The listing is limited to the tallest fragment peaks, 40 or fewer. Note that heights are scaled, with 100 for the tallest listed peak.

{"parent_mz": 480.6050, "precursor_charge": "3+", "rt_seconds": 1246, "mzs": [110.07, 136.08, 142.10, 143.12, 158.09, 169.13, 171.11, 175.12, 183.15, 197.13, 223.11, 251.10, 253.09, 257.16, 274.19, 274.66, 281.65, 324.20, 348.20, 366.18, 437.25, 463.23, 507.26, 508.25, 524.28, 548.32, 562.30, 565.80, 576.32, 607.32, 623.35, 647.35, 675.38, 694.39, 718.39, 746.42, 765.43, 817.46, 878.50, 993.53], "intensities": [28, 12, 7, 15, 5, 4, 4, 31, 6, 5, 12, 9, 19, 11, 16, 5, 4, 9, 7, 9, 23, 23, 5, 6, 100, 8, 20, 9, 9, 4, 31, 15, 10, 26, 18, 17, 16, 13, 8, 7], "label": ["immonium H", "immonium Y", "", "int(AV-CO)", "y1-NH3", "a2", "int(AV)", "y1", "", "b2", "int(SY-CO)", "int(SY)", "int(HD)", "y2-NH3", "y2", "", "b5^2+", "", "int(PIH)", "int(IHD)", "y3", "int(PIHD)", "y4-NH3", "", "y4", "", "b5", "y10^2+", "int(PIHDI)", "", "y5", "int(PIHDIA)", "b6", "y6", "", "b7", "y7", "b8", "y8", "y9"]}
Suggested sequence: VPIHDIAAVSYVR, 99%
Mods: none; Monoisotopic mass: 1438.7932 Da; Error: -0.1 ppm; Explained intensity: 90%; Backbone bonds with an ion: 11 of 12; Protein: Cerebral cavernous malformations 2 protein (CCM2, Q9BSQ5); Position in protein: 134-146; Protein's organism: Homo sapiens; Neutral mass: 1438.793 Da; Residues whose order the peaks leave open: V1-P2

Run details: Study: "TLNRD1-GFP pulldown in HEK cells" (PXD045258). This one is from Homo sapiens. Conditions of this sample: strain: HEK293T; material: cell lysate; genotype: transient expression of GFP-TLNRD1; treatment: GFP-TLNRD1 bait; medium: DMEM with 10% fetal bovine serum; extract: GFP-Trap pulldown. Protease for the digest: trypsin. Mass spectrometer: Orbitrap Fusion Lumos. Fragmentation method: HCD.